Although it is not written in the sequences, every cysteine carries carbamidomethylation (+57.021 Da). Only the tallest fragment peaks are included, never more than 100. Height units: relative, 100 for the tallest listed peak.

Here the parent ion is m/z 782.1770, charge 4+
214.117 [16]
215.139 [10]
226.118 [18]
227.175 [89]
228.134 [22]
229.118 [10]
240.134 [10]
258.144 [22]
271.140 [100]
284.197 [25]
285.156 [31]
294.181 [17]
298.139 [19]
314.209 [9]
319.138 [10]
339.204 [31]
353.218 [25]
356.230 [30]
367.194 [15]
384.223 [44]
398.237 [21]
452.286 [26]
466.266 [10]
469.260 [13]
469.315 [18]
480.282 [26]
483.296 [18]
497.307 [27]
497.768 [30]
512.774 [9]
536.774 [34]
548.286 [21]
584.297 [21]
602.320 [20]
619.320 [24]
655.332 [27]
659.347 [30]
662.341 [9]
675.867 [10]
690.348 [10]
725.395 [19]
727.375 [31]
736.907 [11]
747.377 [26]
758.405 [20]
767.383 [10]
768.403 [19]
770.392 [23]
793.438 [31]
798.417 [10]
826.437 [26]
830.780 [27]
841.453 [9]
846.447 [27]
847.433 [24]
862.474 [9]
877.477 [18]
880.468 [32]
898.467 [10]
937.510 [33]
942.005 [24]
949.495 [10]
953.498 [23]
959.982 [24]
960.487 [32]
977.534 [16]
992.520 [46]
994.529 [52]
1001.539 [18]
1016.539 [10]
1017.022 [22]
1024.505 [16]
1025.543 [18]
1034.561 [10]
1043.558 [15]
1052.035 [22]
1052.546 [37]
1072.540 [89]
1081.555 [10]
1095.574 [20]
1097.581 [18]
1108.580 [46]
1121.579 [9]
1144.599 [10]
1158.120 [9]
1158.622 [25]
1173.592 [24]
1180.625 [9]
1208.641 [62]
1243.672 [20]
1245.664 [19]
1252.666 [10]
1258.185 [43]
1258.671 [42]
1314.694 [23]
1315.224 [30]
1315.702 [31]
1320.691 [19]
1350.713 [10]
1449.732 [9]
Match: LLGNVLVTVLAIHFGKEFTPEVQASWQK isolated at M+1
Confidence in the match: 85%
PTMs: none; Matched intensity: 41%; Bonds covered: 16 of 27; Neutral mass: 3124.679 Da (M+1 peak); Residues whose order the peaks leave open: A11-I12, H13-F18, P20-E21, S25-K28
Peak identities:
227.175,b2
258.144,y2-NH3
271.140,int(GNV)
284.197,b3
285.156,int(LGN)
314.209,int(LVT)
384.223,int(LGNV)
398.237,b4
469.315,a5
480.282,b5-NH3
497.307,b5
536.774,y9++
548.286,y4
619.320,y5
725.395,y26++++
747.377,y6
846.447,y7
959.982,y16++
960.487,y16++ 13C
1052.035,y18++
1052.546,y18++ 13C
1072.540,y9
1108.580,y19++
1158.120,y20++
1158.622,y20++ 13C
1173.592,y10
1208.641,y21++
1258.185,y22++

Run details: Taxon: Homo sapiens. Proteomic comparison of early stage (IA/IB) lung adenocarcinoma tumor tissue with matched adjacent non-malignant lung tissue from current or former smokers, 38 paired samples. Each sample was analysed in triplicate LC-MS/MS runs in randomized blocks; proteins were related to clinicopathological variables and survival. The sample: material: lung tissue; clinical group: lung adenocarcinoma tumor; method: nanoLC-MS/MS, Q Exactive Plus, data-dependent, label-free. Cleaved with trypsin. Ions fragmented via HCD.